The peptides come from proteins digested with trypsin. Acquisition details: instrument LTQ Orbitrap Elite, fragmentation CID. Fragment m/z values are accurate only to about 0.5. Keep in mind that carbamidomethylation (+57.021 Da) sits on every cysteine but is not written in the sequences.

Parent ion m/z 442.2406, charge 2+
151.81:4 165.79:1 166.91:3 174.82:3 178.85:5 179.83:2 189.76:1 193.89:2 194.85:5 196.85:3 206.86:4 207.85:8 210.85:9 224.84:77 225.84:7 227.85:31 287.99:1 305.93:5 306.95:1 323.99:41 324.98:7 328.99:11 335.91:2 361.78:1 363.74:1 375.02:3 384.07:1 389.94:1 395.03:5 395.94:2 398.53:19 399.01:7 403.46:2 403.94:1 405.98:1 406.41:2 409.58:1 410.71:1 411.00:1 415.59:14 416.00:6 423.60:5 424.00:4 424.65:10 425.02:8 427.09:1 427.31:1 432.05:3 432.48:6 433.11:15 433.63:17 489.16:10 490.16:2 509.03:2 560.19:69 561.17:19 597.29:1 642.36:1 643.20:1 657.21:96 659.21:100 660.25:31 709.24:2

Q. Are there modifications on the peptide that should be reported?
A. No, there is none to report.

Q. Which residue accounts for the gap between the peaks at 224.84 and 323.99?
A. Peak-to-peak difference 99.15; matches valine (V), residue mass 99.07.

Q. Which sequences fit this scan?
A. SHVANSLR [confident, 99%]

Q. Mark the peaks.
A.
* 659.21 = y6
* 224.84 = b2
* 560.19 = y5
* 323.99 = b3
* 660.25 = y6 isotope
* 398.53 = y7²⁺
* 561.17 = y5 isotope
* 433.11 = precursor-H2O²⁺
* 489.16 = y4
* 395.03 = b4
* 305.93 = b3-H2O
* 206.86 = b2-H2O
* 375.02 = y3
* 509.03 = b5
* 490.16 = y4 isotope